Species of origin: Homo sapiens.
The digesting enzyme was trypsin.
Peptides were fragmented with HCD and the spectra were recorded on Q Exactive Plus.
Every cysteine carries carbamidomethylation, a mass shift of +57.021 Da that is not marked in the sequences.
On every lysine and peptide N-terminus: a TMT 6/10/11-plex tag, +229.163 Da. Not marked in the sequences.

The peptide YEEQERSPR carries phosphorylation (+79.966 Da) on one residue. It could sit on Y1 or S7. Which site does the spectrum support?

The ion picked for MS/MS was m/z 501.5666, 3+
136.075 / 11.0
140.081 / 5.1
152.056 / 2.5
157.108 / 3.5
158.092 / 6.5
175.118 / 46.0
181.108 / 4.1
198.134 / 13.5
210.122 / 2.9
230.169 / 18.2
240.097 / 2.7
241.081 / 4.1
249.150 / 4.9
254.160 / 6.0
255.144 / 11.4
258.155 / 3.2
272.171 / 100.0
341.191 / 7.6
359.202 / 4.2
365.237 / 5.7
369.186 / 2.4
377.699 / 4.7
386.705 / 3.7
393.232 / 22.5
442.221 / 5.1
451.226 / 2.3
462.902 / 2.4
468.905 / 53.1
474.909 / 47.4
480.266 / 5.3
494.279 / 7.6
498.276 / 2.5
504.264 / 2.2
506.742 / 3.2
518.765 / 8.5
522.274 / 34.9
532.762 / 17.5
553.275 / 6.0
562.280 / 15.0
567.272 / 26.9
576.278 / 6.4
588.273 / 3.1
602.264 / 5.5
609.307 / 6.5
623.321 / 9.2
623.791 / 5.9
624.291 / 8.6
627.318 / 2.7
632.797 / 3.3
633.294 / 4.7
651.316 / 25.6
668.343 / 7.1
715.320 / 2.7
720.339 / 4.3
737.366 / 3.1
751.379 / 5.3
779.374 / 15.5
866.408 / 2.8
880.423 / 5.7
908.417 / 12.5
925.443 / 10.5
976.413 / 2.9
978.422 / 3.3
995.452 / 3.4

Site = S7; peptide = YEEQERS[Phospho]PR. Judged by b1 at 393.232, b2 at 522.274 and b3 at 651.316, the fit is to S7 and not to Y1.

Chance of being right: 0.99
Peak annotations: 175.118 -> y1, 272.171 -> y2, 393.232 -> b1, 522.274 -> b2, 651.316 -> b3, 779.374 -> b4, 908.417 -> b5, 532.762 -> b6^2+, 157.108 -> y1-H2O, 158.092 -> y1-NH3, 254.160 -> y2-H2O, 255.144 -> y2-NH3, 341.191 -> y3-H3PO4, 249.150 -> y4-H3PO4^2+, 377.699 -> y6-H3PO4^2+, 442.221 -> y7-H3PO4^2+, 506.742 -> y8-H3PO4^2+, 504.264 -> b2-H2O, 567.272 -> b7-H3PO4^2+, 365.237 -> a1, 494.279 -> a2, 623.321 -> a3, 751.379 -> a4, 880.423 -> a5, 468.905 -> prec-H3PO4^3+, 136.075 -> imm Y, 230.169 -> intact tag